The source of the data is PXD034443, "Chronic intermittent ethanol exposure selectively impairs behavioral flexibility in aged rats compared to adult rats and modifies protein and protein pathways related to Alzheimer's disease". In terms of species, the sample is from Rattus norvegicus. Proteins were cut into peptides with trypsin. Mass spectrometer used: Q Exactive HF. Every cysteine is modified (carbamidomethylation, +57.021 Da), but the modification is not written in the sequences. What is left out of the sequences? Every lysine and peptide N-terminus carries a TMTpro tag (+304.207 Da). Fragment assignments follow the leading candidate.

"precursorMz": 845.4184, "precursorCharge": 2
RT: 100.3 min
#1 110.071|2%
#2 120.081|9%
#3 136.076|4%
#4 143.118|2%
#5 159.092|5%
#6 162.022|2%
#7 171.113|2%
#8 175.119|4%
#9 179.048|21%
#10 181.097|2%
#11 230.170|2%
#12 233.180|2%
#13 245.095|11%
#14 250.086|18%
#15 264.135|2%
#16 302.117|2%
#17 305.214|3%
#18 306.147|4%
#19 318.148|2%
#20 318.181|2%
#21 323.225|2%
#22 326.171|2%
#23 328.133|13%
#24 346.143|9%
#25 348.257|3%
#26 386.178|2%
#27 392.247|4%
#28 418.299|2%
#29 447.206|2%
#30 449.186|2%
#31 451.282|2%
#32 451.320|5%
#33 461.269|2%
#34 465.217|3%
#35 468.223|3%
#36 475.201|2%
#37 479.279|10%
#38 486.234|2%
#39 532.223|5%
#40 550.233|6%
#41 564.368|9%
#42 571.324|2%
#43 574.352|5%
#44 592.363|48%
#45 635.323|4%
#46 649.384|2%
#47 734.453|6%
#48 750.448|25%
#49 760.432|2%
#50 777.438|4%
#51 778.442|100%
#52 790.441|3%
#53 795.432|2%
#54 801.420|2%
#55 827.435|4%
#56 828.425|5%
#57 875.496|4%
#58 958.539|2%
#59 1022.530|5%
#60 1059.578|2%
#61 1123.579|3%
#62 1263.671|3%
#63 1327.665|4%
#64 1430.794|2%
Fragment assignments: 179.048: y1+, 250.086: y2+, 392.247: b1+, 479.279: b2+, 592.363: b3+, 778.442: b4+, 875.496: b5+, 1022.530: b6+, 1123.579: b7+, 1327.665: b9+, 461.269: b2-H2O+, 574.352: b3-H2O+, 760.432: b4-H2O+, 1059.578: b7-CH4SO+, 1263.671: b9-CH4SO+, 451.282: a2+, 564.368: a3+, 750.448: a4+, 143.118: internal GL-CO, 171.113: internal GL, 245.095: internal PM[Oxidation], 306.147: internal TFG, 318.181: internal FGL, 328.133: internal PM[Oxidation]T-H2O, 346.143: internal PM[Oxidation]T, 532.223: internal WPM[Oxidation]T, 550.233: internal PM[Oxidation]TFG, 120.081: immonium F, 159.092: immonium W, 305.214: tag ion
Call: SSLWPM[Oxidation]TFGLAC, 0.98
Calculated monoisotopic mass: 1688.8227 Da | Error: -0.3 ppm | Share of listed intensity explained: 79% | Protein: NADH dehydrogenase [ubiquinone] iron-sulfur protein 7, mitochondrial (Ndufs7, F7ELE5) | Residues: 135-146 | Organism: Rattus norvegicus | Precursor neutral mass: 1688.822 Da | Order not fixed by the main ion series: F8-G9